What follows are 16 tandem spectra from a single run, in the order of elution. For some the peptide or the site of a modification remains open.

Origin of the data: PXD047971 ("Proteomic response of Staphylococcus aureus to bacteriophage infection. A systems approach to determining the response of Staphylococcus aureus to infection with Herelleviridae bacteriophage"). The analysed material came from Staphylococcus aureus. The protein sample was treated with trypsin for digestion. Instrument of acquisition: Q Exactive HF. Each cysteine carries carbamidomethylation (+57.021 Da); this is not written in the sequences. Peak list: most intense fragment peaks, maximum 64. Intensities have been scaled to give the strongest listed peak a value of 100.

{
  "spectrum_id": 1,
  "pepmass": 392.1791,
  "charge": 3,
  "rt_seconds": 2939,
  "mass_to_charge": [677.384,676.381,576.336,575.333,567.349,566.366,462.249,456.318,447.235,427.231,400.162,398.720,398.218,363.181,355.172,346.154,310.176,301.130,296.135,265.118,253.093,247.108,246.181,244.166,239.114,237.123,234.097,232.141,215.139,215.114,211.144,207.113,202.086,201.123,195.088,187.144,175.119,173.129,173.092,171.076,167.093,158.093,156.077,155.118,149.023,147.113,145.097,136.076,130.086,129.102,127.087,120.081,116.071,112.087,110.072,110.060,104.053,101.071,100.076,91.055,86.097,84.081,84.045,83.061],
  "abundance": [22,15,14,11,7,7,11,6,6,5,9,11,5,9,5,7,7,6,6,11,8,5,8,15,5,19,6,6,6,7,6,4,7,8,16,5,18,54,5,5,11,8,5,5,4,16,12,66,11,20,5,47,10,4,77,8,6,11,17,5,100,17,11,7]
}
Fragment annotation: 147.113 is y1, 310.176 is y2, 447.235 is y3, 355.172 is y5^2+, 173.092 is b2, 129.102 is y1-H2O, 130.086 is y1-NH3, 145.097 is a2, 400.162 is internal FDH, 84.045 is imm(E-H2O), 84.081 is imm(K-NH3), 110.072 is imm(H), 120.081 is imm(F), 136.076 is imm(Y)
Shortlist: {"ATYEFDHYK via the M+1 peak": 0.70}

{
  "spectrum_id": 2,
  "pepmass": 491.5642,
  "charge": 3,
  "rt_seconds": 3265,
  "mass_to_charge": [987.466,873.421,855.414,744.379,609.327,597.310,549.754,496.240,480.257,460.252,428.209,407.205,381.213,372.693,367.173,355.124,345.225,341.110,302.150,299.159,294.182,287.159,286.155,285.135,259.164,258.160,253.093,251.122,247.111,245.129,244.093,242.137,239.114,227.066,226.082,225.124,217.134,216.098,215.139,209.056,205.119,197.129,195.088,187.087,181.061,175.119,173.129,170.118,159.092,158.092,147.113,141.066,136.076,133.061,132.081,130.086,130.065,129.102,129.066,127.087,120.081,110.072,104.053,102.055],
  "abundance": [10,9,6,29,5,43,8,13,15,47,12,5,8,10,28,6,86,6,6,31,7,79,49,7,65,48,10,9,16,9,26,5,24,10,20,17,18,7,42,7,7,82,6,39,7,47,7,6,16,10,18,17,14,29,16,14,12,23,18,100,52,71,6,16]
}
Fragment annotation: 175.119 is y1, 345.225 is y3, 460.252 is y4, 597.310 is y5, 299.159 is y5^2+, 744.379 is y6, 372.693 is y6^2+, 873.421 is y7, 987.466 is y8, 158.092 is y1-NH3, 855.414 is y7-H2O, 428.209 is y7-H2O^2+, 549.754 is y9-NH3^2+, 225.124 is b2-H2O, 102.055 is a1, 215.139 is a2, 110.072 is imm(H), 120.081 is imm(F)
Shortlist: {"ELDQNEFHN[+0.9840]GIR": 0.99}
Intensity explained: 37% | Bonds covered: 7 of 11

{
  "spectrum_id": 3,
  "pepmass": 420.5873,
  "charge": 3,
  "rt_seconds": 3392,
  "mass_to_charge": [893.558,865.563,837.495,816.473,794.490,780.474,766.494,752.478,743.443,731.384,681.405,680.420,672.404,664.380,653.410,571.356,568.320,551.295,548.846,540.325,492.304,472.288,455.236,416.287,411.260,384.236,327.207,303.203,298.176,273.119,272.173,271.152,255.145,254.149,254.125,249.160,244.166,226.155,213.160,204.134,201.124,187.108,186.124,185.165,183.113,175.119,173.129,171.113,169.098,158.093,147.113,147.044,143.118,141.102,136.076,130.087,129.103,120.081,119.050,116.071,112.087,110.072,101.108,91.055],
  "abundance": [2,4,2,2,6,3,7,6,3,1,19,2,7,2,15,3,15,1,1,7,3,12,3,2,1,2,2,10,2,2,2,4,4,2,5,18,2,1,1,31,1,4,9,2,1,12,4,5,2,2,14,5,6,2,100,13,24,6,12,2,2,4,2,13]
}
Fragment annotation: 147.113 is y1, 204.134 is y2, 303.203 is y3, 416.287 is y4, 492.304 is y9^2+, 548.846 is y10^2+, 731.384 is b6, 129.103 is y1-H2O, 130.087 is y1-NH3, 186.124 is y2-H2O, 187.108 is y2-NH3, 249.160 is a2, 173.129 is internal SI-CO, 183.113 is internal SI-H2O, 185.165 is internal IV-CO, 201.124 is internal SI, 213.160 is internal IV, 271.152 is internal NR, 298.176 is internal PSI, 384.236 is internal INR, 411.260 is internal PSII, 455.236 is internal NRPS, 101.108 is imm(K), 112.087 is imm(R-NH3), 136.076 is imm(Y)
Shortlist: {"YINRPSIIVGK": 0.99}
Intensity explained: 55% | Bonds covered: 7 of 10 | Protein's organism: Staphylococcus aureus | Peptide ends: one end was not made by the enzyme

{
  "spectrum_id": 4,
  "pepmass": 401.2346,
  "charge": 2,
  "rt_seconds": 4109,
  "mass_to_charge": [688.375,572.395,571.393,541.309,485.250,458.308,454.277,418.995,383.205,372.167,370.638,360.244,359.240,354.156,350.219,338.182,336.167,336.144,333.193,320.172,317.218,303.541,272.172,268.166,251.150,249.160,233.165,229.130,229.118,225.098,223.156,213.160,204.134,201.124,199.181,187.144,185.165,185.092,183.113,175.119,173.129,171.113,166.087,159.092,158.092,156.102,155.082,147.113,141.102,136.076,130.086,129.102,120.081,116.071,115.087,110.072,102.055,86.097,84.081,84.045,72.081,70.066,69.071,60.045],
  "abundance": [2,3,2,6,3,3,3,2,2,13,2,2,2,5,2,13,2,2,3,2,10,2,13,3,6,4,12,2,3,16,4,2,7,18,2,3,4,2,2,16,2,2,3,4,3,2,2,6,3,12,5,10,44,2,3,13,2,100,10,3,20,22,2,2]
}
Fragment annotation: 147.113 is y1, 204.134 is y2, 317.218 is y3, 454.277 is y4, 541.309 is y5, 688.375 is y6, 485.250 is b4, 129.102 is y1-H2O, 130.086 is y1-NH3, 233.165 is a2, 171.113 is internal LG, 223.156 is internal HL-CO, 225.098 is internal SH, 251.150 is internal HL, 320.172 is internal SHL-H2O, 338.182 is internal SHL, 354.156 is internal FSH-H2O, 372.167 is internal FSH, 60.045 is imm(S), 84.081 is imm(K-NH3), 86.097 is imm(L/I), 110.072 is imm(H), 120.081 is imm(F)
Shortlist: {"LFSHLGK": 0.90}
Intensity explained: 62% | Bonds covered: 6 of 6 | Peptide ends: one end was not made by the enzyme

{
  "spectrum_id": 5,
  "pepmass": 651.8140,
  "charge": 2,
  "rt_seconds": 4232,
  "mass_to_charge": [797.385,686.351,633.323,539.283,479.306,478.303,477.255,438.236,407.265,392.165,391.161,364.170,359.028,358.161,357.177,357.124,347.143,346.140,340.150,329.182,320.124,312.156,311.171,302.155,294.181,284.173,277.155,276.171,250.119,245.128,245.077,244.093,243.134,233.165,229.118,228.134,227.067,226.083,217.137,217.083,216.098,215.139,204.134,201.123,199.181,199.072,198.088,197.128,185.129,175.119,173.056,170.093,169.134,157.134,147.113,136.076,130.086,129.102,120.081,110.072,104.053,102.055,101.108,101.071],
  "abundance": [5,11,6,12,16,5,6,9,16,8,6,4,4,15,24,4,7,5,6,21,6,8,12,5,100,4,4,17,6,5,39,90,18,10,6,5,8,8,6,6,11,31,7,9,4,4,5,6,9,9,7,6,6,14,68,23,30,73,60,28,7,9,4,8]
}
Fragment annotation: 147.113 is y1, 294.181 is y2, 438.236 is y4, 539.283 is y5, 686.351 is y6, 243.134 is b2, 357.177 is b3, 129.102 is y1-H2O, 130.086 is y1-NH3, 276.171 is y2-H2O, 277.155 is y2-NH3, 797.385 is y7-NH3, 340.150 is b3-NH3, 215.139 is a2, 329.182 is a3, 216.098 is internal EN-CO, 226.083 is internal EN-H2O, 244.093 is internal EN, 101.071 is imm(Q), 101.108 is imm(K), 102.055 is imm(E), 104.053 is imm(M), 120.081 is imm(F)
Shortlist: {"LENMQFTGSFK via the M+1 peak": 0.99}
Intensity explained: 63% | Bonds covered: 7 of 10 | Protein's organism: Staphylococcus aureus

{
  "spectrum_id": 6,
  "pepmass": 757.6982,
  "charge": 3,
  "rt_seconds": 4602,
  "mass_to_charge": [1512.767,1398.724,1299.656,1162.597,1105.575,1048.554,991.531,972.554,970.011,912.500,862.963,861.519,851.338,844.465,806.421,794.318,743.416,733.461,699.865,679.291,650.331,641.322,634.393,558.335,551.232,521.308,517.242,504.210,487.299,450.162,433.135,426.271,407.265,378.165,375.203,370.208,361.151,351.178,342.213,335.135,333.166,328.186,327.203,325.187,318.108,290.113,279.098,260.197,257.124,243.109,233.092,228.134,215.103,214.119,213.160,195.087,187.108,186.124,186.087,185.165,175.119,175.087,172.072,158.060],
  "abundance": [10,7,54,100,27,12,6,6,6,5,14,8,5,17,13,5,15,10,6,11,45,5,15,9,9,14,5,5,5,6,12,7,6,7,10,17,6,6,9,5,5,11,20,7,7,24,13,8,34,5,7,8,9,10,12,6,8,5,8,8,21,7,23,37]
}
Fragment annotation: 260.197 is y2, 407.265 is y3, 521.308 is y4, 634.393 is y5, 733.461 is y6, 861.519 is y7, 186.087 is b2, 551.232 is b5, 679.291 is b6, 794.318 is b7, 851.338 is b8, 972.554 is y8-NH3
Shortlist: {"ANNHNQN[+0.9840]GQDSTQQVINFLK": 0.90}
Intensity explained: 12% | Bonds covered: 11 of 19

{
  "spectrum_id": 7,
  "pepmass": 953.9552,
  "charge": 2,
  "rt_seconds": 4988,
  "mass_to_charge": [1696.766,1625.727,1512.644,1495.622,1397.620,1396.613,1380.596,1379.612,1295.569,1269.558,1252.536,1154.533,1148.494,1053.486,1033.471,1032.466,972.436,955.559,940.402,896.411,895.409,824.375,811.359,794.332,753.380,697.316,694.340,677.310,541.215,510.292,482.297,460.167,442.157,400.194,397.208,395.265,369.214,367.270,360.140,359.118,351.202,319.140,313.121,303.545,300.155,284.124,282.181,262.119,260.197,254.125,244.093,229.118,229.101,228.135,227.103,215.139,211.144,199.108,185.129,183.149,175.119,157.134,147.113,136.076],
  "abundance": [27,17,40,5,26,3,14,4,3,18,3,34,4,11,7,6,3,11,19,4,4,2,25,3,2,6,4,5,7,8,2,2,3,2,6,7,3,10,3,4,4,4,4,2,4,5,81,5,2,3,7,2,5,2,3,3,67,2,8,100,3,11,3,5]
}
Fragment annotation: 175.119 is y1, 677.310 is y6, 824.375 is y7, 895.409 is y8, 1032.466 is y9, 896.411 is y16^2+, 211.144 is b2, 397.208 is b4, 510.292 is b5, 183.149 is a2, 369.214 is a4, 482.297 is a5, 284.124 is internal PEG, 300.155 is internal EGL, 1033.471 is y9 isotope
Shortlist: {"IPEGLTFDHAFECVGGR via the M+2 peak": 0.99}
Intensity explained: 32% | Bonds covered: 9 of 16

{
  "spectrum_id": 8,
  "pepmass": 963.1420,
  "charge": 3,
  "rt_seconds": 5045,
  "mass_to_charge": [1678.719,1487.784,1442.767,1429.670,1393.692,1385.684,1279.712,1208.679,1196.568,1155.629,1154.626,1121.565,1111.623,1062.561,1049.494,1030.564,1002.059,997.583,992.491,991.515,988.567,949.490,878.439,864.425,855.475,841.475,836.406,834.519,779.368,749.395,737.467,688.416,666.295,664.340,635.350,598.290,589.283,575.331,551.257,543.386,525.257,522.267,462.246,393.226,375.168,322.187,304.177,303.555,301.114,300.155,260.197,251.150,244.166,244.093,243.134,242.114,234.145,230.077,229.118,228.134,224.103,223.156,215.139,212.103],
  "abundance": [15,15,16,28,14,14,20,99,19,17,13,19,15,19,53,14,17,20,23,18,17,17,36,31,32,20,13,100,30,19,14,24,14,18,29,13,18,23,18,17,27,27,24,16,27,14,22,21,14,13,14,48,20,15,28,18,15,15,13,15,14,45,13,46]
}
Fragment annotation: 260.197 is y2, 543.386 is y5, 737.467 is y7, 834.519 is y8, 997.583 is y9, 1111.623 is y10, 1208.679 is y11, 1279.712 is y12, 1442.767 is y13, 251.150 is b2, 322.187 is b3, 393.226 is b4, 522.267 is b5, 635.350 is b6, 749.395 is b7, 864.425 is b8, 1049.494 is b10, 525.257 is b10^2+, 1196.568 is b11, 304.177 is b3-H2O, 223.156 is a2, 212.103 is internal PN, 215.139 is internal EL-CO, 228.134 is internal LN, 230.077 is internal ND, 243.134 is internal EL, 244.093 is internal DQ, 301.114 is internal DQG, 375.168 is internal PNY, 462.246 is internal PGHGL, 575.331 is internal PGHGLL, 666.295 is internal PNYPGH
Shortlist: {"HLAAELNDQGFSCYAPNYPGHGLLLK via the M+2 peak": 0.99}
Intensity explained: 60% | Bonds covered: 18 of 25

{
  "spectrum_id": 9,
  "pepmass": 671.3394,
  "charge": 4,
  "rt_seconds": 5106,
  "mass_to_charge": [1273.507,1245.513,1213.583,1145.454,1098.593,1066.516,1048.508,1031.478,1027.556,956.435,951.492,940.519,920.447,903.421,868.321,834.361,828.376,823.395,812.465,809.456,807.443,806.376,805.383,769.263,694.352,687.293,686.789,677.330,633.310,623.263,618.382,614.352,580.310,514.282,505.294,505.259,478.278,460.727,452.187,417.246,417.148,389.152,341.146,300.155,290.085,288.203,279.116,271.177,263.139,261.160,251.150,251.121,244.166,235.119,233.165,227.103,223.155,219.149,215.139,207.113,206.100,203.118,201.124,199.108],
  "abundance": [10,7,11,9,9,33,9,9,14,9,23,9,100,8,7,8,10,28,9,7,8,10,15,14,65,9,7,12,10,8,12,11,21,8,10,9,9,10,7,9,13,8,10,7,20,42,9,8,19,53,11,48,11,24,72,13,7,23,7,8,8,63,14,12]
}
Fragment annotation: 505.294 is y5, 618.382 is y6, 812.465 is y8, 940.519 is y10, 1027.556 is y11, 514.282 is y11^2+, 1098.593 is y12, 279.116 is b2, 201.124 is y4-NH3^2+, 251.121 is a2
Shortlist: {"FMNNQEELHIVDIASGAGHLSATVK via the M+1 peak": 0.85}
Intensity explained: 13% | Bonds covered: 7 of 24

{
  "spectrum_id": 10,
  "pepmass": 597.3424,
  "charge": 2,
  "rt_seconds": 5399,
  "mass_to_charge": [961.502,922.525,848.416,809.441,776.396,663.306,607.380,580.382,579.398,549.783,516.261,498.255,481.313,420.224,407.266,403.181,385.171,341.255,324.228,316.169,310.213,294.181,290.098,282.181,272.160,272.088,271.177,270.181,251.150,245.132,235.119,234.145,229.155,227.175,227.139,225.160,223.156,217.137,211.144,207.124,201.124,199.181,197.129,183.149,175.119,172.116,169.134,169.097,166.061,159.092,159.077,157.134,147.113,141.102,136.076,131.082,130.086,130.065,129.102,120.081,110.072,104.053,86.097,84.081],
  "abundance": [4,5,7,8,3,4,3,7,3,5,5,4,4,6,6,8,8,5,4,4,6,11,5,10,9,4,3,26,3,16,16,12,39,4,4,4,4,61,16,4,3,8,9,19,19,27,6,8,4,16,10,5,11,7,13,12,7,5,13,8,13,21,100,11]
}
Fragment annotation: 147.113 is y1, 294.181 is y2, 407.266 is y3, 607.380 is y5, 809.441 is y7, 922.525 is y8, 159.077 is b2, 272.160 is b3, 129.102 is y1-H2O, 130.086 is y1-NH3, 131.082 is a2, 272.088 is internal SDS-H2O, 290.098 is internal SDS, 403.181 is internal ISDS, 84.081 is imm(K-NH3), 86.097 is imm(L/I), 120.081 is imm(F)
Shortlist: {"SAIISDSLLFK": 0.90}
Intensity explained: 32% | Bonds covered: 7 of 10 | Protein's organism: Staphylococcus aureus | Peptide ends: one end was not made by the enzyme

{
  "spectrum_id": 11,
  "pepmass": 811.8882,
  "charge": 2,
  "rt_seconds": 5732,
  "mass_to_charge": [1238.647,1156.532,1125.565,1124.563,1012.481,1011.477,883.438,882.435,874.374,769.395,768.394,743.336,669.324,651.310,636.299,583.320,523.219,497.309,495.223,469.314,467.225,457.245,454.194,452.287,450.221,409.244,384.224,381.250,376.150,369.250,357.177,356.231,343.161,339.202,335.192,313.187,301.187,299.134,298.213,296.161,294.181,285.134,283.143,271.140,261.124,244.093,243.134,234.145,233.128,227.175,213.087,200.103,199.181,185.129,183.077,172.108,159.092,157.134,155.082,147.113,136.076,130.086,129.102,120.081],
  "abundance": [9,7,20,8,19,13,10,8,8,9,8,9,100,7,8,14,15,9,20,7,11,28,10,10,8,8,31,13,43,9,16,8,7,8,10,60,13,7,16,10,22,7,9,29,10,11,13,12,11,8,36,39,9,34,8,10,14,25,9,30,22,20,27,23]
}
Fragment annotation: 147.113 is y1, 234.145 is y2, 335.192 is y3, 450.221 is y4, 636.299 is y5, 1156.532 is y9, 467.225 is b4, 743.336 is b6, 874.374 is b7, 129.102 is y1-H2O, 130.086 is y1-NH3, 120.081 is imm(F), 159.092 is imm(W)
Shortlist: {"DTLHFEMLWDTSK": 0.90}
Intensity explained: 17% | Bonds covered: 8 of 12 | Protein's organism: Staphylococcus aureus

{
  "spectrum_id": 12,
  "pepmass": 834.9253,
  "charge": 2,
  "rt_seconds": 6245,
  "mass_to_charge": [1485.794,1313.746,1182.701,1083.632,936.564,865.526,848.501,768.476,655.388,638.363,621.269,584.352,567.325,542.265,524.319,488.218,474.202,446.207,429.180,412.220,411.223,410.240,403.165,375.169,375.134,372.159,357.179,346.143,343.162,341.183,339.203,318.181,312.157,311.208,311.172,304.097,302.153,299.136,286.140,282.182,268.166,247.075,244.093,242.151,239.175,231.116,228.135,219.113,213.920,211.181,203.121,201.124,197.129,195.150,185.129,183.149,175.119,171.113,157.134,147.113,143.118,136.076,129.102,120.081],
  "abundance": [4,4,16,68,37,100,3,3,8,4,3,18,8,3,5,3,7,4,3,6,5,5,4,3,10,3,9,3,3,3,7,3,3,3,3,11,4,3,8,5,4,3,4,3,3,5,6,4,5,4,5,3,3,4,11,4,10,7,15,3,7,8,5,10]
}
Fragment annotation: none made
Shortlist: none found

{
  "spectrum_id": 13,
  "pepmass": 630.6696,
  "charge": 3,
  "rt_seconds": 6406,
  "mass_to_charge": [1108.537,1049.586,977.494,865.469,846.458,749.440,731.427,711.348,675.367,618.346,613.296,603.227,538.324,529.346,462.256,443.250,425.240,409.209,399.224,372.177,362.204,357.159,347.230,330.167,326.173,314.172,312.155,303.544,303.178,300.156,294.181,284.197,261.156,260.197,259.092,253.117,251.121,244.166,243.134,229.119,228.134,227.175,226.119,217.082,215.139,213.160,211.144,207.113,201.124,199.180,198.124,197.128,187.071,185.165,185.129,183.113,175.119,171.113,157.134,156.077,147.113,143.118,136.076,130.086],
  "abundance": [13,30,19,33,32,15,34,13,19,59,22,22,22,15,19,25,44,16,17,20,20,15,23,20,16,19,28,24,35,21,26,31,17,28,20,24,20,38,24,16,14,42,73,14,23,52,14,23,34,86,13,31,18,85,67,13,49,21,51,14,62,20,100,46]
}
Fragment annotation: 147.113 is y1, 260.197 is y2, 347.230 is y3, 462.256 is y4, 618.346 is y6, 731.427 is y7, 846.458 is y8, 977.494 is y9, 1108.537 is y10, 227.175 is b2, 443.250 is b4, 130.086 is y1-NH3, 425.240 is b4-H2O, 538.324 is b5-H2O, 199.180 is a2, 312.155 is internal IES-H2O, 330.167 is internal IES, 357.159 is internal PQM, 603.227 is internal PQMMD
Shortlist: {"LIESIPQMMDIGVDSLK via the M+1 peak": 0.90}
Intensity explained: 33% | Bonds covered: 11 of 16

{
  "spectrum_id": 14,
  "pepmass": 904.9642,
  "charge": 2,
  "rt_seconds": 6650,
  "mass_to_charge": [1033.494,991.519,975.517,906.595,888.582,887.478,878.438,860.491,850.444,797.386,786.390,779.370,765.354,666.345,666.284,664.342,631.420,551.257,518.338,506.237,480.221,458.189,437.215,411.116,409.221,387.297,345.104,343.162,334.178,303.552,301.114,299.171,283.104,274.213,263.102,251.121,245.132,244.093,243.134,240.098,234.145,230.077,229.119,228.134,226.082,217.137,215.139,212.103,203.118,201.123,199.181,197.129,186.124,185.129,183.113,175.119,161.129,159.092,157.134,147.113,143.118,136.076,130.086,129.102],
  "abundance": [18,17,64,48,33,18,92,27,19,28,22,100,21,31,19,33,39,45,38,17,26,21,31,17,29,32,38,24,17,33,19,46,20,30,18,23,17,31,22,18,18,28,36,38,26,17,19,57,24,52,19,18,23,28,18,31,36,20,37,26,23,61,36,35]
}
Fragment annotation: 147.113 is y1, 234.145 is y2, 666.345 is y6, 797.386 is y7, 185.129 is b2, 299.171 is b3, 129.102 is y1-H2O, 130.086 is y1-NH3, 779.370 is y7-H2O, 157.134 is a2, 159.092 is imm(W)
Shortlist: {"ALNVNEAWLMGFDISK via the M+1 peak": 0.50}

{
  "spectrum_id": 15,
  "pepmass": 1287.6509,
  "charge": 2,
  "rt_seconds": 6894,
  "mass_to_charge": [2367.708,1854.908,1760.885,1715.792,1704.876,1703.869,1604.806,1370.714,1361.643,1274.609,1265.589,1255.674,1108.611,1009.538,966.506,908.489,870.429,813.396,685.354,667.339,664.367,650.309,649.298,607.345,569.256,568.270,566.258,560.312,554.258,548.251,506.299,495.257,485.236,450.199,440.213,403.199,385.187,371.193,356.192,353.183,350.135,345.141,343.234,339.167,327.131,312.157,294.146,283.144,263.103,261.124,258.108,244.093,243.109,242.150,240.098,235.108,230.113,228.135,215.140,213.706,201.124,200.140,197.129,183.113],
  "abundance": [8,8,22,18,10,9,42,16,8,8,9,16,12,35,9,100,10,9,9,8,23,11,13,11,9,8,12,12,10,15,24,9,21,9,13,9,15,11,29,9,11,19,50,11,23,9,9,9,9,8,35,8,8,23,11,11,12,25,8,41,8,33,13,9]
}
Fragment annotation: 343.234 is y3, 506.299 is y4, 607.345 is y5, 664.367 is y6, 908.489 is y8, 1009.538 is y9, 1108.611 is y10, 1255.674 is y11, 1370.714 is y12, 1604.806 is y14, 1703.869 is y15, 1760.885 is y16, 228.135 is b2, 356.192 is b3, 485.236 is b4, 685.354 is b6, 870.429 is b8, 339.167 is b3-NH3, 554.258 is b5-H2O, 667.339 is b6-H2O, 200.140 is a2, 183.113 is internal SL-H2O, 197.129 is internal PV, 201.124 is internal SL, 230.113 is internal QE-CO, 235.108 is internal SF, 240.098 is internal QE-H2O, 242.150 is internal IQ, 258.108 is internal QE, 261.124 is internal YP, 263.103 is internal FD, 327.131 is internal QES-H2O, 345.141 is internal QES, 350.135 is internal SFD, 353.183 is internal IQE-H2O, 371.193 is internal IQE, 403.199 is internal TPFG, 566.258 is internal PFGTY, 1704.876 is y15 isotope
Shortlist: {"NIQESLQGVSFDFVTPFGTYPVK via the M+1 peak": 0.99}
Intensity explained: 73% | Bonds covered: 16 of 22 | Protein's organism: Staphylococcus aureus

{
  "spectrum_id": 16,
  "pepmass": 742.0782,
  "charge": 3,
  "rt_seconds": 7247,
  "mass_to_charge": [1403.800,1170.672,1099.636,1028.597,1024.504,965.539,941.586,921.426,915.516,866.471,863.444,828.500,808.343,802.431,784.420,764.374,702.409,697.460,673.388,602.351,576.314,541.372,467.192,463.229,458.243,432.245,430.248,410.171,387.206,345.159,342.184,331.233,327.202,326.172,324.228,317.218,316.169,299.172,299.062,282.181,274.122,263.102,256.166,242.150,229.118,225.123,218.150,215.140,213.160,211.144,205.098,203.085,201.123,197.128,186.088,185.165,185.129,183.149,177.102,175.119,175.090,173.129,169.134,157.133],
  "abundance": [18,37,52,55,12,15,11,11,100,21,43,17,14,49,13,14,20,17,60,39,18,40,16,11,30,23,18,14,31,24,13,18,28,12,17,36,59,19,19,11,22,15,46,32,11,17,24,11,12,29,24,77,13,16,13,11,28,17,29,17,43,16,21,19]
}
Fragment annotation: 218.150 is y2, 331.233 is y3, 541.372 is y5, 697.460 is y7, 828.500 is y8, 941.586 is y9, 1403.800 is y13, 702.409 is y13^2+, 242.150 is b2, 299.172 is b3, 201.123 is y2-NH3, 225.123 is b2-NH3
Shortlist: {"IQGFFDIPIDHLMGVPILAK": 0.90}
Intensity explained: 15% | Bonds covered: 9 of 19 | Protein's organism: Staphylococcus aureus | Peptide ends: one end was not made by the enzyme